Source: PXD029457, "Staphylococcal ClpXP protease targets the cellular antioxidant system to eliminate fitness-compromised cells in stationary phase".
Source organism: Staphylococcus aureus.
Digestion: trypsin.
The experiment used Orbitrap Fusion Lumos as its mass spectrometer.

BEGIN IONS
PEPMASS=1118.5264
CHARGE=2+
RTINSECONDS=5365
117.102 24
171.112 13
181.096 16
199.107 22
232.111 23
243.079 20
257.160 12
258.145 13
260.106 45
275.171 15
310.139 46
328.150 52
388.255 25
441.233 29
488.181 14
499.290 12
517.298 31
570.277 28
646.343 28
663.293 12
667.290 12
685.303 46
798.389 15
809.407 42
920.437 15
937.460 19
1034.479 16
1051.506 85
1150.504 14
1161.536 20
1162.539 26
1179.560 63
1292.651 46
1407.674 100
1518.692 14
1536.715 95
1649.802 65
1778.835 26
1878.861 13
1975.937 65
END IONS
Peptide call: VC(+57.02)PTELEDLQNQYEELQK (confidence 99%)
Elemental formula: C95H150N24O36S
Mass error: +0.8 ppm
Backbone bonds with an ion: 14 of 17
From protein: Alkyl hydroperoxide reductase C (ahpC, P0A0B5)
Residues: 48-65
Measured neutral mass: 2235.038 Da
Assignments: [(275.171, "y2"), (388.255, "y3"), (517.298, "y4"), (646.343, "y5"), (809.407, "y6"), (937.460, "y7"), (1051.506, "y8"), (1179.560, "y9"), (1292.651, "y10"), (1407.674, "y11"), (1536.715, "y12"), (1649.802, "y13"), (1778.835, "y14"), (260.106, "b2"), (257.160, "y2-H2O"), (258.145, "y2-NH3"), (499.290, "y4-H2O"), (920.437, "y7-NH3"), (1034.479, "y8-NH3"), (1162.539, "y9-NH3"), (1518.692, "y12-H2O"), (232.111, "a2"), (171.112, "internal PT-CO"), (181.096, "internal PT-H2O"), (199.107, "internal PT"), (310.139, "internal PTE-H2O"), (328.150, "internal PTE"), (441.233, "internal PTEL"), (488.181, "internal C(+57.02)PTE"), (570.277, "internal PTELE"), (685.303, "internal PTELED")]